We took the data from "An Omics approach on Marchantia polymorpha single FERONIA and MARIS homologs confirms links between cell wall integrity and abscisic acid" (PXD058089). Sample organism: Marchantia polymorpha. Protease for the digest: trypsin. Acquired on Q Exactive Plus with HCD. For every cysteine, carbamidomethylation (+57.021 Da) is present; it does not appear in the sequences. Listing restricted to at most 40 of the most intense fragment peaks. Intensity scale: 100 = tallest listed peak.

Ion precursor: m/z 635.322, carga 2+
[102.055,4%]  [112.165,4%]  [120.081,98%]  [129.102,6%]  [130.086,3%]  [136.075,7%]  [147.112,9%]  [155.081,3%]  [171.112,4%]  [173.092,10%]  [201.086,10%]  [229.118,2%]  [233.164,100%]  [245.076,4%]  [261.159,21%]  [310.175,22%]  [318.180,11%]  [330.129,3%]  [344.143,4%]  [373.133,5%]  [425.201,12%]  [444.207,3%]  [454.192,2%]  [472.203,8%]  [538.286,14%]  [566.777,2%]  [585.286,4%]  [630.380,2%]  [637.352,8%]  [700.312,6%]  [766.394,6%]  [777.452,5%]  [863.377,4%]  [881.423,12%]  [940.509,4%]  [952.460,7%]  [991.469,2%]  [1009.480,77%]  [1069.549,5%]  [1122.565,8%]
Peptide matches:
- FLGADEVLDYK: 99%
Molecular formula: C59H88N12O19 | Calculated mass: 1268.6289 Da | Intensity explained: 86% | Cleavages seen: 10 of 10 | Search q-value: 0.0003 | Measured neutral mass: 1268.629 Da | Residues whose order the peaks leave open: none
Fragment annotation:
y1: 147.112
y2: 310.175
y3: 425.201
y4: 538.286
y5: 637.352
y6: 766.394
y7: 881.423
y8: 952.460
y9: 1009.480
y10: 1122.565
b2: 261.159
b3: 318.180
y1-H2O: 129.102
y1-NH3: 130.086
y9-H2O: 991.469
a2: 233.164
int. LG: 171.112
int. EV: 229.118
int. DE: 245.076
int. DEV: 344.143
int. GADE: 373.133
imm E: 102.055
imm F: 120.081
imm Y: 136.075